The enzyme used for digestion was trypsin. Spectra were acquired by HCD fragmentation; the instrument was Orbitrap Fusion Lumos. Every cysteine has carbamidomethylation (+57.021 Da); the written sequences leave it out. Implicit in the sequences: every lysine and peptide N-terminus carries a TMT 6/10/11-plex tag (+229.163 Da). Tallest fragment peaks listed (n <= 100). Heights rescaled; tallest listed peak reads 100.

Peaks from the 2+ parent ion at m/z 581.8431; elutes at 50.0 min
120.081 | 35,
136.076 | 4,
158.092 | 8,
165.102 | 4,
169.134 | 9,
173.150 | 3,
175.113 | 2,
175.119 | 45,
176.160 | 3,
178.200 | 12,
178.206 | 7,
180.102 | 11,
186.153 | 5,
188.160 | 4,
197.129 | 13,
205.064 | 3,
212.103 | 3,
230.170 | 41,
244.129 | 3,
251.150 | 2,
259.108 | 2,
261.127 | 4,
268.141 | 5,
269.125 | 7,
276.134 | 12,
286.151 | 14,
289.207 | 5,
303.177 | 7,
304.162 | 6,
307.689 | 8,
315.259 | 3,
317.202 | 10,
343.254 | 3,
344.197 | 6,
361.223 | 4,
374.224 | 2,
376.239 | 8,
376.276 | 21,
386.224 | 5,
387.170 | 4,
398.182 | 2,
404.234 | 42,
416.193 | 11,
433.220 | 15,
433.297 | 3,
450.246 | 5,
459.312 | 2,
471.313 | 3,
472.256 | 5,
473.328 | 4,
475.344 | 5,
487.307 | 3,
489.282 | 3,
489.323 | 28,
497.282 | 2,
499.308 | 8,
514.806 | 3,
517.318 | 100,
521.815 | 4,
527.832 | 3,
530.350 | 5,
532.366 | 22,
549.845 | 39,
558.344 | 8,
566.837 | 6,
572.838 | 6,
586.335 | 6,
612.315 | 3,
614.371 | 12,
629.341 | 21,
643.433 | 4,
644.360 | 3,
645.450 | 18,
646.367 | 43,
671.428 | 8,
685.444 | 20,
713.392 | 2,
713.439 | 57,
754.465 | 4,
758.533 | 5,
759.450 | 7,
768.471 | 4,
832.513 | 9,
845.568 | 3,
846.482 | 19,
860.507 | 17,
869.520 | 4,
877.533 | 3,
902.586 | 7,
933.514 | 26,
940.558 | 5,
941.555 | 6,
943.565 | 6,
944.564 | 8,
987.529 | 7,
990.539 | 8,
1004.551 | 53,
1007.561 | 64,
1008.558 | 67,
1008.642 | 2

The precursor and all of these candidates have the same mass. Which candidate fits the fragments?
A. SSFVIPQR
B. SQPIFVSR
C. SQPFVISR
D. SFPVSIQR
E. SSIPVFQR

It's E: SSIPVFQR. Matched b and y ions by option: 7 for A, 4 for B, 3 for C, 5 for D and 12 for E.

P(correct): 0.99
Assigned peaks: Imm-F = 120.081, y1-NH3 = 158.092, int. PV-CO = 169.134, y1 = 175.119, int. PV = 197.129, tag ion = 230.170, int. FQ = 276.134, y2-NH3 = 286.151, a1 = 289.207, y2 = 303.177, b1 = 317.202, int. PVF = 344.197, a2 = 376.239, b2-H2O = 386.224, b2 = 404.234, y3-NH3 = 433.220, y3 = 450.246, int. PVFQ = 472.256, a3 = 489.323, b3-H2O = 499.308, b3 = 517.318, p-H2O++ = 572.838, b4 = 614.371, y5-NH3 = 629.341, y5 = 646.367, a5 = 685.444, b5 = 713.439, y6 = 759.450, a6 = 832.513, y7 = 846.482, b6 = 860.507